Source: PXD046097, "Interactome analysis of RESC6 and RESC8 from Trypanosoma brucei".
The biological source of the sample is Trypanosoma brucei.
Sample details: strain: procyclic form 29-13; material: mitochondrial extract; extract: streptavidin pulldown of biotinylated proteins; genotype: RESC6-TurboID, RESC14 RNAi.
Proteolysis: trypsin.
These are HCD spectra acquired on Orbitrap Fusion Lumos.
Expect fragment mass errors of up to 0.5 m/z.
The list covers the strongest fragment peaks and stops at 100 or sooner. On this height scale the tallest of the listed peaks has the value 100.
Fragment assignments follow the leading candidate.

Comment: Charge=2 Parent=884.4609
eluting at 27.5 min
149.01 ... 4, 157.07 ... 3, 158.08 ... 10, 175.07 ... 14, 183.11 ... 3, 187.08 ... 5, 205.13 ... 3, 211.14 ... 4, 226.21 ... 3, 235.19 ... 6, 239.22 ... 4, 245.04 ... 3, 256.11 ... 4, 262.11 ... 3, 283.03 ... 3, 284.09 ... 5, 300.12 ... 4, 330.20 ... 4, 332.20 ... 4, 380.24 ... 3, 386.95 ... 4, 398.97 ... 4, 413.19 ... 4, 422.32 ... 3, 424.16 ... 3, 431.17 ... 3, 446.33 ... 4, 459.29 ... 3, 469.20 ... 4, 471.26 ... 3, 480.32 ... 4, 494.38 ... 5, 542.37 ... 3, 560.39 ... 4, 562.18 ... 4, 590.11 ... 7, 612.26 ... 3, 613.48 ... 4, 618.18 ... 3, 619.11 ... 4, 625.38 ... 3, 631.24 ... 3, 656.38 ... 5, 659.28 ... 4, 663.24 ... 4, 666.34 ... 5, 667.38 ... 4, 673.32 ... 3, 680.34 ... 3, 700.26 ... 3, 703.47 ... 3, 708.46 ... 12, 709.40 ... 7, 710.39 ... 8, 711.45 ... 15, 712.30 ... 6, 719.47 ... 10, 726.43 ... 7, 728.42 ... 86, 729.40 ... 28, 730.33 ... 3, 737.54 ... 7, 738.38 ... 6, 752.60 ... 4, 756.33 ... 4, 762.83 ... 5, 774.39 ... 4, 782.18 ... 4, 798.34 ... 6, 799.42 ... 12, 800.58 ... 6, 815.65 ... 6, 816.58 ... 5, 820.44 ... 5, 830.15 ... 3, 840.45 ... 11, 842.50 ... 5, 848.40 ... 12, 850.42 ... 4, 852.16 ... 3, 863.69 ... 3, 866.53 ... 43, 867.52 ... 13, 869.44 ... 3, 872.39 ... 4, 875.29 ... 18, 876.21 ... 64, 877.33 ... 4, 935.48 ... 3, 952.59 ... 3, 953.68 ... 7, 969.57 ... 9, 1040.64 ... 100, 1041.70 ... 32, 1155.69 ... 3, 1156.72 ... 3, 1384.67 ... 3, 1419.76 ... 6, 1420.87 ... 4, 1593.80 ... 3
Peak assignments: 175.07 y1 +R, 262.11 y2 +S, 815.65 y8, 872.39 y9 +G, 969.57 y10 +P, 1040.64 y11 +A, 1155.69 y12 +D, 1384.67 y15 +SAA, 256.11 b2 +RV, 471.26 b4 +QS, 542.37 b5 +A, 613.48 b6 +A, 728.42 b7 +D, 799.42 b8 +A, 953.68 b10 +PG, 1419.76 b15, 157.07 y1-H2O, 158.08 y1-NH3, 332.20 y3-NH3, 952.59 y10-NH3, 239.22 b2-NH3, 710.39 b7-H2O, 711.45 b7-NH3, 935.48 b10-H2O, 875.29 precursor-H2O(2+), 712.30 b7-NH3 isotope, 729.40 b7 isotope, 800.58 b8 isotope, 1041.70 y11 isotope, 1156.72 y12 isotope, 1420.87 b15 isotope
Best match: RVQSAADAPGPQGALSSR 0.99
Modifications: none | Molecular formula: C72H122N26O26 | Share of listed intensity explained: 50% | Bond coverage: 12 of 17 | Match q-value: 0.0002 | Protein: REH2 DRSM domain-containing protein (Tb03.26J7.370, Q580M1) | Neutral mass: 1766.907 Da | Order not shown by the fragments: R1-V2, P11-L15